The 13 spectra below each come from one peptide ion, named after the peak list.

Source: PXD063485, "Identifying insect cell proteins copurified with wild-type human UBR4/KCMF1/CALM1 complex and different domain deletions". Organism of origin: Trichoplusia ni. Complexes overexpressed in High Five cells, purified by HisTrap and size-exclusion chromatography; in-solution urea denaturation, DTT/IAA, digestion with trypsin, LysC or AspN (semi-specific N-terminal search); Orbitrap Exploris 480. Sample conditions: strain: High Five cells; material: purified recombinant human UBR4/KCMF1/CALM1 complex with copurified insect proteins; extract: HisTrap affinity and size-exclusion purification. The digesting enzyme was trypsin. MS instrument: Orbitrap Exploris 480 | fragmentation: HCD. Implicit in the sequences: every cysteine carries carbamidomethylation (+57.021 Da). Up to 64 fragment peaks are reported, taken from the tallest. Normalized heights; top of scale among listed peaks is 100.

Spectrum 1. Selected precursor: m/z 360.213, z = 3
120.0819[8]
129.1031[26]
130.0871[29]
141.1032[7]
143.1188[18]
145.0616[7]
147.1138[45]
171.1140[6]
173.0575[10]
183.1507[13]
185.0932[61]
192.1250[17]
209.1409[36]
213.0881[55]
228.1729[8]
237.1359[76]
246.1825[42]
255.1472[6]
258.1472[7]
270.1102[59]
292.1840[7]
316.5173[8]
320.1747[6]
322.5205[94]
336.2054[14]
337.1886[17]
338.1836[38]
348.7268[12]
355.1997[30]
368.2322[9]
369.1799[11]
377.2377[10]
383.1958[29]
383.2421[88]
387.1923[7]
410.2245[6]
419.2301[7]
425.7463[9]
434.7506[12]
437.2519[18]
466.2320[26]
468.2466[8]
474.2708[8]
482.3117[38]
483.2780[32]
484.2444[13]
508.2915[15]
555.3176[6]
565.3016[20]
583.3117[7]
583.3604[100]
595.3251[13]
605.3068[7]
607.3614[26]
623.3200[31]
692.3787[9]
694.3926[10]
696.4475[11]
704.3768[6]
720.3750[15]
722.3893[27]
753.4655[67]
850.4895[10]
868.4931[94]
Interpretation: IPDGLTVHVK (confidence 0.99)
Formula: C49H83N13O14
Matched peaks: 129.10 y1-H2O; 130.09 y1-NH3; 143.12 int(GL-CO); 145.06 int(DG-CO); 147.11 y1; 171.11 int(GL); 173.06 int(DG); 183.15 a2; 185.09 int(PD-CO); 192.13 y3++; 209.14 int(VH-CO); 213.09 int(PD); 228.17 y2-H2O; 237.14 int(VH); 246.18 y2; 270.11 int(PDG); 292.18 y5++; 320.17 int(TVH-H2O); 322.52 y9+++; 336.21 int(VHV); 338.18 int(TVH); 348.73 y6++; 355.20 a4; 368.23 y7-H2O++; 377.24 y7++; 383.20 b4; 383.24 y3; 387.19 int(DGLT); 425.75 y8-H2O++; 434.75 y8++; 437.25 int(TVHV); 474.27 y9-H2O++; 482.31 y4; 483.28 y9++; 484.24 int(PDGLT); 583.31 int(PDGLTV); 583.36 y5; 696.45 y6; 753.47 y7; 850.49 y8-H2O; 868.49 y8

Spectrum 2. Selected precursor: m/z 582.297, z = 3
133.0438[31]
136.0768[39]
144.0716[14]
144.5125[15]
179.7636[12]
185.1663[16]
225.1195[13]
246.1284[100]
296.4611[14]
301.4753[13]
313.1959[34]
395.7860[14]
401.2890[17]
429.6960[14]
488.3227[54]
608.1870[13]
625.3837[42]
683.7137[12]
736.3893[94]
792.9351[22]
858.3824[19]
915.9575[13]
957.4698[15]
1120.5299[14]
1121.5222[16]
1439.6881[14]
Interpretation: CLTDRPDVYHSLLR (confidence 0.90)
Formula: C75H121N23O23S
Matched peaks: 133.04 a1; 136.08 immonium Y; 246.13 a2; 313.20 y5++; 401.29 y3; 429.70 b7++; 488.32 y4; 625.38 y5; 736.39 y12++; 792.94 y13++; 858.38 b7; 1120.53 b9; 1439.69 b12-H2O

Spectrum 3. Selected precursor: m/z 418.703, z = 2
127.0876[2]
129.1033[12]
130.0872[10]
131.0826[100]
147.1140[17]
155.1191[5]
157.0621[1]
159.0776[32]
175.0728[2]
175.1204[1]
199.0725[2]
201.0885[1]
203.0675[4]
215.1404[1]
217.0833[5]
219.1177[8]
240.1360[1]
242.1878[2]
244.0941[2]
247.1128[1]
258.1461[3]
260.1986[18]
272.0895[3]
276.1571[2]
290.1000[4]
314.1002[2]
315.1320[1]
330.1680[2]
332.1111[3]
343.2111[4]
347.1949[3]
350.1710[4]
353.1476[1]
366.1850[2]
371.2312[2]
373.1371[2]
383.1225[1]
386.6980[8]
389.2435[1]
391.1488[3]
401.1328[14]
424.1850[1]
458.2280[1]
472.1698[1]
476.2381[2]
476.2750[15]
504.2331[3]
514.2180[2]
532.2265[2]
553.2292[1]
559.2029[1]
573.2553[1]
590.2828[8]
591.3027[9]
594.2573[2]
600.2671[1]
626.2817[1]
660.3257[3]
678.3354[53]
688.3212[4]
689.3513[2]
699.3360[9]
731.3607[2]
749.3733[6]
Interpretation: SASDSEIK (confidence 0.99)
Formula: C33H57N9O16
Matched peaks: 129.10 y1-H2O; 130.09 y1-NH3; 131.08 a2; 147.11 y1; 159.08 b2; 175.07 int(SD-CO); 199.07 int(SE-H2O); 203.07 int(SD); 217.08 int(SE); 242.19 y2-H2O; 260.20 y2; 272.09 int(SDS-H2O); 290.10 int(SDS); 314.10 int(DSE-H2O); 330.17 int(SEI); 332.11 int(DSE); 366.19 y7-H2O++; 371.23 y3-H2O; 389.24 y3; 476.28 y4; 559.20 b6-H2O; 591.30 y5; 660.33 y6-H2O; 678.34 y6; 731.36 y7-H2O; 749.37 y7

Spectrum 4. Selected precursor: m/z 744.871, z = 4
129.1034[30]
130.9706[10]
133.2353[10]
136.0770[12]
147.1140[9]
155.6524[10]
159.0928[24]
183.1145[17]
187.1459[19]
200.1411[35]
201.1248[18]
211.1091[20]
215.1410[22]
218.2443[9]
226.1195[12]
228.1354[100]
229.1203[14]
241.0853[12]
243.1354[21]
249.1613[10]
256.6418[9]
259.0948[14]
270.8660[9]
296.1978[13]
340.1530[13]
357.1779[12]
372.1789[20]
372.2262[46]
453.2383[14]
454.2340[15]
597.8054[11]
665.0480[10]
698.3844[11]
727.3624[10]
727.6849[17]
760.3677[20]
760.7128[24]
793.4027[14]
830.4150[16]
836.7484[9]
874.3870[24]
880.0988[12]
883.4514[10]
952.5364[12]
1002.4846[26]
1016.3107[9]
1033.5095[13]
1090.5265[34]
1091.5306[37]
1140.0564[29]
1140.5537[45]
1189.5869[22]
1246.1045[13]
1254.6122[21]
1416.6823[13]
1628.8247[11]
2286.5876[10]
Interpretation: INLEEVVDNNAHLVDLWKDEEEPQK (confidence 0.98)
Formula: C130H202N34O46
Matched peaks: 129.10 y1-H2O; 147.11 y1; 159.09 immonium W; 200.14 a2; 201.12 int(EV-CO); 211.11 b2-NH3; 215.14 int(LE-CO); 226.12 int(PQ); 228.14 b2; 229.12 int(EV); 241.09 int(EE-H2O); 243.14 int(LE); 259.09 int(EE); 357.18 int(NLE); 372.18 int(LEE); 372.23 y3; 453.24 b4-NH3; 698.38 b6; 727.36 y18+++; 760.37 y19+++; 793.40 y20+++; 874.39 y7; 883.45 y14++; 1002.48 y8; 1090.53 y18++; 1140.06 y19++; 1140.55 b10; 1189.59 y20++; 1416.68 y11; 1628.82 y13

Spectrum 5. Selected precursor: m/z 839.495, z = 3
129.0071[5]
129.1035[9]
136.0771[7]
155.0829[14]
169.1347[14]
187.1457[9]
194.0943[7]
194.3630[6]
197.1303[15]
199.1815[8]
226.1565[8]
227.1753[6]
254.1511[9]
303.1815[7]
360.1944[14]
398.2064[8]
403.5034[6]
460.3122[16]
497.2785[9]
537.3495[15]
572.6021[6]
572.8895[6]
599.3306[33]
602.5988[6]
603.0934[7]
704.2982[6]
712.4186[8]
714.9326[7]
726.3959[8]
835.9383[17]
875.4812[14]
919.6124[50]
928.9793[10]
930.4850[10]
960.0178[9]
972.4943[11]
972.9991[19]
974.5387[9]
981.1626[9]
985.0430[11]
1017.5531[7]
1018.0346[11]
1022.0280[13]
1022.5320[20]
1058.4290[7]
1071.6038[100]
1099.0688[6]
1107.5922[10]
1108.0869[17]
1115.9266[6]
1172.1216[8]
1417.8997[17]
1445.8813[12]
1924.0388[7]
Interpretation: LLIRPVVQPGVSSVPVYLPGAAQR (confidence 0.90)
Formula: C116H194N32O30
Matched peaks: 136.08 immonium Y; 155.08 int(PG); 169.13 int(PV-CO); 197.13 int(PV); 199.18 a2; 227.18 b2; 254.15 int(PGV); 303.18 y2; 360.19 int(PVY); 460.31 b8++; 537.35 b10++; 599.33 y6; 712.42 y7; 714.93 b14-NH3++; 875.48 y8; 919.61 b8; 974.54 y9; 1071.60 y10; 1417.90 a14; 1445.88 b14; 1924.04 y19

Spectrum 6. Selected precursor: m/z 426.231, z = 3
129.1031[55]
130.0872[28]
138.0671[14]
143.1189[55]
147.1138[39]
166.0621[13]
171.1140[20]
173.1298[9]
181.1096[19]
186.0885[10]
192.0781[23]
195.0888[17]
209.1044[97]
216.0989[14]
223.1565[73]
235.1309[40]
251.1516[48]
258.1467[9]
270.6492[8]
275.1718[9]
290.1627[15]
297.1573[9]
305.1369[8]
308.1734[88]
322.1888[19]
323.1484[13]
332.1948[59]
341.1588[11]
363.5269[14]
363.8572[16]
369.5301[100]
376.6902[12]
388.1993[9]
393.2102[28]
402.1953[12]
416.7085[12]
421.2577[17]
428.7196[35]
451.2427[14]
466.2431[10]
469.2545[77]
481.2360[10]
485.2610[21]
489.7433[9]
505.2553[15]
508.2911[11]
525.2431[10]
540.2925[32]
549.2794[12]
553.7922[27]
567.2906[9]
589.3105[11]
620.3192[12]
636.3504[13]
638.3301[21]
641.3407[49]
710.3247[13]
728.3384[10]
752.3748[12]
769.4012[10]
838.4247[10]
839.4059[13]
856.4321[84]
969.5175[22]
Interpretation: VAHISQTAHGQK (confidence 0.99)
Formula: C54H89N19O17
Matched peaks: 129.10 y1-H2O; 130.09 y1-NH3; 143.12 a2; 147.11 y1; 171.11 b2; 181.11 int(AH-CO); 186.09 int(GQ); 195.09 int(HG); 209.10 int(AH); 216.10 int(SQ); 223.16 int(HI-CO); 235.13 y4++; 251.15 int(HI); 258.15 y2-NH3; 270.65 y5++; 275.17 y2; 290.16 b3-H2O; 308.17 b3; 322.19 int(AHI); 323.15 int(HGQ); 332.19 y3; 369.53 y10+++; 376.69 y7-NH3++; 393.21 y11+++; 421.26 b4; 428.72 y8++; 451.24 y4-H2O; 466.24 int(HISQ); 469.25 y4; 485.26 y9++; 508.29 b5; 540.29 y5; 553.79 y10++; 589.31 y11++; 636.35 b6; 641.34 y6; 752.37 y7-NH3; 769.40 y7; 838.42 y8-H2O; 839.41 y8-NH3; 856.43 y8; 969.52 y9

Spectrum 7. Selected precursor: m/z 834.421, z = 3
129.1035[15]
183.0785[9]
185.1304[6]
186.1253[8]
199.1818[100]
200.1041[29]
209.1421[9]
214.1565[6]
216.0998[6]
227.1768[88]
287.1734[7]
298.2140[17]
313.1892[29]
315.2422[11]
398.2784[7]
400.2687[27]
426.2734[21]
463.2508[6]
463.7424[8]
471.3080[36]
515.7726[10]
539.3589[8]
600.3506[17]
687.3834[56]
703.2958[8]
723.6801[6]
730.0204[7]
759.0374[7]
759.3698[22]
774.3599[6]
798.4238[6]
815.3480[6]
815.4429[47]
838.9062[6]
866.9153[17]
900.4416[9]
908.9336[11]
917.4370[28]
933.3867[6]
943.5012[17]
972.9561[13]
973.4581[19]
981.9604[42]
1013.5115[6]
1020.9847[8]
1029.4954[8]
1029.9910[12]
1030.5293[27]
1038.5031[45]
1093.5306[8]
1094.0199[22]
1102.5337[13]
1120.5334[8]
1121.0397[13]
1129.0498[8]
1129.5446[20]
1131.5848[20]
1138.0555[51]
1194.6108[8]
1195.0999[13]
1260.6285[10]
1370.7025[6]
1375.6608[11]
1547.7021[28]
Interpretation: ILAQLETGKGDDETSQQSEAPRK (confidence 0.99)
Formula: C103H173N31O41
Matched peaks: 129.10 y1-H2O; 185.13 int(LA); 186.13 int(GK); 199.18 a2; 200.10 int(AQ); 216.10 int(SQ); 227.18 b2; 287.17 int(TGK); 298.21 b3; 313.19 int(LAQ); 398.28 a4; 400.27 y3; 426.27 b4; 463.25 y8-H2O++; 463.74 y8-NH3++; 471.31 y4; 515.77 y9++; 539.36 b5; 600.35 y5; 687.38 y6; 759.04 y21+++; 774.36 y14++; 798.42 y7-NH3; 815.44 y7; 866.92 y16++; 908.93 y17-NH3++; 917.44 y17++; 943.50 y8; 972.96 y18-H2O++; 973.46 y18-H2O++ isotope; 981.96 y18++; 1013.51 y9-NH3; 1029.50 y19-H2O++; 1029.99 y19-NH3++; 1030.53 y9; 1038.50 y19++; 1093.53 y20-H2O++; 1094.02 y20-NH3++; 1102.53 y20++; 1129.05 y21-H2O++; 1129.54 y21-NH3++; 1131.58 y10; 1138.06 y21++; 1260.63 y11; 1375.66 y12; 1547.70 y14

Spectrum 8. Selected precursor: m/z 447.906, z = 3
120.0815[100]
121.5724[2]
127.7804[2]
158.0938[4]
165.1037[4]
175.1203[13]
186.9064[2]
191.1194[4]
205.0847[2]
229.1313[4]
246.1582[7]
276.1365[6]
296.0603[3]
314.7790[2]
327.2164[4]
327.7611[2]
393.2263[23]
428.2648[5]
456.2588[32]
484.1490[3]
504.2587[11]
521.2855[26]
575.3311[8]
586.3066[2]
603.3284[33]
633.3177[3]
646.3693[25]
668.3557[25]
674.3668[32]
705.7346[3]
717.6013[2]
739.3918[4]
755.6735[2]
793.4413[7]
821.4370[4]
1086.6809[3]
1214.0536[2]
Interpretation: RVAEFAFQFAR (confidence 0.99)
Formula: C63H92N18O15
Matched peaks: 120.08 immonium F; 158.09 y1-NH3; 175.12 y1; 229.13 y2-NH3; 246.16 y2; 276.14 int(FQ); 327.22 b3; 393.23 y3; 428.26 a4; 456.26 b4; 504.26 y4-NH3; 521.29 y4; 575.33 a5; 586.31 b5-NH3; 603.33 b5; 646.37 a6; 668.36 y5; 674.37 b6; 739.39 y6; 793.44 a7; 821.44 b7

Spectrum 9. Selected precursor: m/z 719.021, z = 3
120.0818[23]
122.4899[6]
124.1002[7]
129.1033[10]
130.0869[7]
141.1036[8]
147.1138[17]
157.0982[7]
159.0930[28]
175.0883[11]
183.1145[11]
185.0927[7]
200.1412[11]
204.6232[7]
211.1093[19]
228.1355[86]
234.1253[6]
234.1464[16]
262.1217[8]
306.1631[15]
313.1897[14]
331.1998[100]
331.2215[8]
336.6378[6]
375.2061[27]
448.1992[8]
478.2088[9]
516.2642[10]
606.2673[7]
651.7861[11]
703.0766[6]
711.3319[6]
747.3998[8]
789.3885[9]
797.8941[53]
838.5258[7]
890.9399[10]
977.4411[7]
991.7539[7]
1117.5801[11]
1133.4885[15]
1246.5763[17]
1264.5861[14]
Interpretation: INFWPDGAHQEIESSIPSK (confidence 0.90)
Formula: C97H143N25O31
Matched peaks: 120.08 immonium F; 129.10 y1-H2O; 130.09 y1-NH3; 147.11 y1; 157.10 y3-H2O++; 159.09 immonium W; 185.09 int(PS); 200.14 a2; 211.11 b2-NH3; 228.14 b2; 234.13 int(NF-CO); 234.15 y2; 262.12 int(NF); 313.19 y3-H2O; 331.20 y3; 375.21 b3; 448.20 int(NFW); 478.21 int(PDGAH); 606.27 int(PDGAHQ); 747.40 y7; 789.39 y15-NH3++; 797.89 y15++; 890.94 y16++; 1117.58 y10

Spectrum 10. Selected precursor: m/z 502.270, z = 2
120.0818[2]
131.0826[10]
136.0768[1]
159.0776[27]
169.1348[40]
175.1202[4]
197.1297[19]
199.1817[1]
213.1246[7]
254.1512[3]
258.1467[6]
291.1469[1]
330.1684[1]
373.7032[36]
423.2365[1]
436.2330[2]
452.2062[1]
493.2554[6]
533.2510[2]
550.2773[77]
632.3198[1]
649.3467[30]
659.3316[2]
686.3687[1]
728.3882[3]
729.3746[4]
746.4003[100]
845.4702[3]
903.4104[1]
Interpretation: SAVPVGGGFGR (confidence 0.99)
Formula: C44H70N14O13
Matched peaks: 120.08 immonium F; 131.08 a2; 159.08 b2; 169.13 int(VP-CO); 175.12 y1; 197.13 int(VP); 254.15 int(PVG); 258.15 b3; 373.70 y8++; 423.24 y9++; 436.23 y4; 493.26 y5; 533.25 y6-NH3; 550.28 y6; 632.32 y7-NH3; 649.35 y7; 729.37 y8-NH3; 746.40 y8; 845.47 y9

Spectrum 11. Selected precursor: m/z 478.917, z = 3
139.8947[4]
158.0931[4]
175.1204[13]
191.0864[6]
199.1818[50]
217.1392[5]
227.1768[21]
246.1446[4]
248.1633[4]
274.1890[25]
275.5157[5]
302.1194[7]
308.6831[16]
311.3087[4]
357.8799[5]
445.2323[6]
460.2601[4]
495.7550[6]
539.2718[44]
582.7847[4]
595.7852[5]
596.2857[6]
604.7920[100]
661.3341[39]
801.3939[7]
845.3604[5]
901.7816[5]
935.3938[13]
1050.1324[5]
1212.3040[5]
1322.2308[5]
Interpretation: LLMSTASDRGEVR (confidence 0.99)
Formula: C58H103N19O21S
Matched peaks: 158.09 y1-NH3; 175.12 y1; 199.18 a2; 227.18 b2; 274.19 y2; 308.68 y5++; 445.23 y8++; 495.76 y9++; 539.27 y10++; 595.79 y11-H2O++; 596.29 y11-H2O++ isotope; 604.79 y11++; 661.33 y12++; 801.39 b8-H2O

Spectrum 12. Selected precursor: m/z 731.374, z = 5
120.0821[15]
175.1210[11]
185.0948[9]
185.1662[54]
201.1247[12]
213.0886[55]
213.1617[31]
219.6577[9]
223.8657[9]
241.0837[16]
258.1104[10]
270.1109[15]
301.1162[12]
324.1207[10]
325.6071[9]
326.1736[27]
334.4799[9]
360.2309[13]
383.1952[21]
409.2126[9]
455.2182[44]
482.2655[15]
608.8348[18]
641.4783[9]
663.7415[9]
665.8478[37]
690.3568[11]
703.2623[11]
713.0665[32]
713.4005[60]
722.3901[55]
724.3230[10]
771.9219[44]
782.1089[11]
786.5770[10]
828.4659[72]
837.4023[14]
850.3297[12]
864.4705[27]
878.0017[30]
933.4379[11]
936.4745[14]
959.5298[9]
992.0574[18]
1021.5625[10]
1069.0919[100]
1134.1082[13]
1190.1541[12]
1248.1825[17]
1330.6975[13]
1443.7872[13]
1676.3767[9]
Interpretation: IVFSGEGDQEPDLEPGDLVLVLDEKEHEIFKR (confidence 0.90)
Formula: C163H254N40O55
Matched peaks: 120.08 immonium F; 175.12 y1; 185.09 int(PD-CO); 185.17 a2; 213.09 int(PD); 213.16 b2; 258.11 int(QE); 270.11 int(PGD); 301.12 int(GDQ); 326.17 int(PDL); 360.23 b3; 383.20 int(PGDL); 455.22 int(EPDL); 482.27 int(PGDLV); 665.85 y10++; 690.36 b7; 713.07 y18+++; 713.40 y18+++ isotope; 722.39 y11++; 771.92 y12++; 828.47 y13++; 864.47 y22+++; 878.00 y14++; 933.44 b9; 992.06 y16++; 1069.09 y18++; 1190.15 y20++; 1330.70 y10; 1443.79 y11

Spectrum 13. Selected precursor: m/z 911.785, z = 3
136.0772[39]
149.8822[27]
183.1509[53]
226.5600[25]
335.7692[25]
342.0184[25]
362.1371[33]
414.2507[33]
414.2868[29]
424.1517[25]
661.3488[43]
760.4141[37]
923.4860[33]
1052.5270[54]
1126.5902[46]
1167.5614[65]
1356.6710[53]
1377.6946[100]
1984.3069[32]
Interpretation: KRGYEVVYMTEPIDEYVVQQMR (confidence 0.90)
Formula: C121H189N31O37S2
Matched peaks: 136.08 immonium Y; 661.35 y5; 760.41 y6; 923.49 y7; 1052.53 y8; 1126.59 b9; 1167.56 y9; 1356.67 b11; 1377.69 y11